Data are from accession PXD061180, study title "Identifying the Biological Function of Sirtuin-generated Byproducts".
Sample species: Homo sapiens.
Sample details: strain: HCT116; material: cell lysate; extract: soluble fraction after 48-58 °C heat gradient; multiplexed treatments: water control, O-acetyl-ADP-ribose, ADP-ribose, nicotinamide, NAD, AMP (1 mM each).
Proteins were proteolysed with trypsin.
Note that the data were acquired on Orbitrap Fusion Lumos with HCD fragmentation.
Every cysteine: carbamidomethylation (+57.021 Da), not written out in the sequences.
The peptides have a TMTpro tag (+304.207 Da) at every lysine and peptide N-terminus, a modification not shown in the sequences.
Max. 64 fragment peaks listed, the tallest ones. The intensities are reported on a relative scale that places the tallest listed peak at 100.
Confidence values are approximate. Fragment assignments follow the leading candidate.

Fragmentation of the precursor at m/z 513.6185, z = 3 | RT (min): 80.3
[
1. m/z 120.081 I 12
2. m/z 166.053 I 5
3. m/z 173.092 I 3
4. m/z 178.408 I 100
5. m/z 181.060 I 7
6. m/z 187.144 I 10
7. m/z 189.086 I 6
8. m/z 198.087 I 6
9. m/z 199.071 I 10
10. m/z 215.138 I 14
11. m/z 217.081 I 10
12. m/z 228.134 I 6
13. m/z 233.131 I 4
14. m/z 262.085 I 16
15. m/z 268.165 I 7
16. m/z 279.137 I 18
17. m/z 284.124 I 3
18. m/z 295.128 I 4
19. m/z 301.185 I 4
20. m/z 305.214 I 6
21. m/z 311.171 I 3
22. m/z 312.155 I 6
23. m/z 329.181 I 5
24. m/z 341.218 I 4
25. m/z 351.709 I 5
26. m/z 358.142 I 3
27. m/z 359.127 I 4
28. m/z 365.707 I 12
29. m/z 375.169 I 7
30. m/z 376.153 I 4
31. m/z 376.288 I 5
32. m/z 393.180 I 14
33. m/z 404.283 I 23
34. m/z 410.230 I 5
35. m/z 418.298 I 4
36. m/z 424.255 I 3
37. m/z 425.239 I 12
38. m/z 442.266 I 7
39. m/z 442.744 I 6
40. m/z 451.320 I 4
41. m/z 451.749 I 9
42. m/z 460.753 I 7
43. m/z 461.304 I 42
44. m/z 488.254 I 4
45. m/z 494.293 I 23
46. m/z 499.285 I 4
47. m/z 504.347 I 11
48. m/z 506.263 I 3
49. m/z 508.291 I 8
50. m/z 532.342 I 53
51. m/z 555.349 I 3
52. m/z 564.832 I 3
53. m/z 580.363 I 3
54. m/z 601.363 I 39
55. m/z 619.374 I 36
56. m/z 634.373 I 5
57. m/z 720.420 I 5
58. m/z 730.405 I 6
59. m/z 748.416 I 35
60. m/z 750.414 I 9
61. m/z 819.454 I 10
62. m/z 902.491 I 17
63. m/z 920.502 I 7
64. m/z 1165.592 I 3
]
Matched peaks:
  279.137 y2
  393.180 y3
  506.263 y4
  404.283 b1
  461.304 b2
  532.342 b3
  619.374 b4
  748.416 b5
  819.454 b6
  920.502 b7
  215.138 y2-CH4SO
  329.181 y3-CH4SO
  375.169 y3-H2O
  376.153 y3-NH3
  442.266 y4-CH4SO
  488.254 y4-H2O
  555.349 y5-CH4SO
  601.363 b4-H2O
  730.405 b5-H2O
  902.491 b7-H2O
  376.288 a1
  504.347 a3
  720.420 a5
  173.092 AT internal
  189.086 SE-CO internal
  199.071 SE-H2O internal
  217.081 SE internal
  228.134 LN internal
  262.085 NM(ox) internal
  341.218 LLN internal
  305.214 intact tag
Peptide: VGASEATLLNM(ox)L - 99%
Mods: oxidation on M11
Molecular formula: C60[13C]7H116N14[15N]2O22S
Share of listed intensity explained: 59%
Backbone bonds with an ion: 10 of 11
Neutral mass: 1537.834 Da
Termini: one end was not made by the enzyme